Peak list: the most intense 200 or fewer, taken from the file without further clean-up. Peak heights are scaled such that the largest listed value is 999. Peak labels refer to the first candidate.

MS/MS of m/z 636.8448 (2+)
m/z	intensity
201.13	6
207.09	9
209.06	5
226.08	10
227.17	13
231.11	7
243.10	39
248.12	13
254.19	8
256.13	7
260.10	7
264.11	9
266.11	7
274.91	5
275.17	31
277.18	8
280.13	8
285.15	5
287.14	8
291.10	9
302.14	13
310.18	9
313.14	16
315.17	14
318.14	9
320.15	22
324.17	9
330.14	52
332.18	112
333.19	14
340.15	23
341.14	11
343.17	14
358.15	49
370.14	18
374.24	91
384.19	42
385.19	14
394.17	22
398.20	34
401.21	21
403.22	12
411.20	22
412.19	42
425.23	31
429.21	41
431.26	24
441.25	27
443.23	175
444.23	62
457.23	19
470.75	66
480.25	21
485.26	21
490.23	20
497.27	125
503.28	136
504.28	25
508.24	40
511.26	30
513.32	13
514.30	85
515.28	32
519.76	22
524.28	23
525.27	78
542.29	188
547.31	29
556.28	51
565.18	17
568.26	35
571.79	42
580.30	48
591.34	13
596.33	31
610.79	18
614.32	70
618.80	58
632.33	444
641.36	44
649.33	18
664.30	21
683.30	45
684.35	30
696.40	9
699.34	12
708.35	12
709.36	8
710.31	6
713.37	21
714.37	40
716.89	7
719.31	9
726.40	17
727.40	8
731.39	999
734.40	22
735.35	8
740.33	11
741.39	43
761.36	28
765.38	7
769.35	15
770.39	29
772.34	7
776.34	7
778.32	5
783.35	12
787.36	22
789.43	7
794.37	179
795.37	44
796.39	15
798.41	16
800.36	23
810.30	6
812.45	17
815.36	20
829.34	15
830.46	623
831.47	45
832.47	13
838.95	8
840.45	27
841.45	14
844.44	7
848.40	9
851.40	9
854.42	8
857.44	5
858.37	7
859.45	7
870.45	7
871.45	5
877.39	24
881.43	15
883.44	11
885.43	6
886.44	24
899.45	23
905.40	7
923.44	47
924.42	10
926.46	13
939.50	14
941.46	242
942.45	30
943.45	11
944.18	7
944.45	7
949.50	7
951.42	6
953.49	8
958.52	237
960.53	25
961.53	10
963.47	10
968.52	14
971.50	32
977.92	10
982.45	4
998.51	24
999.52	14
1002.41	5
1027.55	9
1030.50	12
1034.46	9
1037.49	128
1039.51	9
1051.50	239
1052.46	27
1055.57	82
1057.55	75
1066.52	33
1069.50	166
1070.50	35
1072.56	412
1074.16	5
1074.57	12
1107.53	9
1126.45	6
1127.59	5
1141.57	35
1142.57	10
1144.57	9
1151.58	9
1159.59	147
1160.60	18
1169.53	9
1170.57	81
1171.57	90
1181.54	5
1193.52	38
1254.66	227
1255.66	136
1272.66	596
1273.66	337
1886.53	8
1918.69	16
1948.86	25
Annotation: 275.17 -> y2; 374.24 -> y3; 503.28 -> y4; 632.33 -> y5; 731.39 -> y6; 830.46 -> y7; 958.52 -> y8; 1072.56 -> y9; 1159.59 -> y10; 580.30 -> y10^2; 201.13 -> b2; 315.17 -> b3; 443.23 -> b4; 542.29 -> b5; 641.36 -> b6; 899.45 -> b8; 998.51 -> b9; 614.32 -> y5-H2O; 714.37 -> y6-NH3; 812.45 -> y7-H2O; 571.79 -> y10-NH3^2; 524.28 -> b5-H2O; 525.27 -> b5-NH3; 881.43 -> b8-H2O; 514.30 -> a5; 871.45 -> a8; 330.14 -> SNQ internal; 429.21 -> SNQV internal; 441.25 -> NQVV internal; 457.23 -> VVEE internal; 444.23 -> b4 M+1; 504.28 -> y4 M+1; 831.47 -> y7 M+1; 832.47 -> y7 M+2; 999.52 -> b9 M+1; 1160.60 -> y10 M+1
Best match: LSNQVVEEVQK
Conf.: confident, 99%
Other possibilities: -
Formula: C54H93N15O20
Precursor error: +2.3 ppm
Matched intensity: 45%
Bonds covered: 9 of 10
Precursor neutral mass: 1271.675 Da
Order taken from the database: Q10-K11

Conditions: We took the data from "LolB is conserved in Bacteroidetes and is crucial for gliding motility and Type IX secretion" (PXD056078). Biological source: Flavobacterium johnsoniae. Proteins were subjected to digestion with trypsin. The mass spectrometer was timsTOF Pro.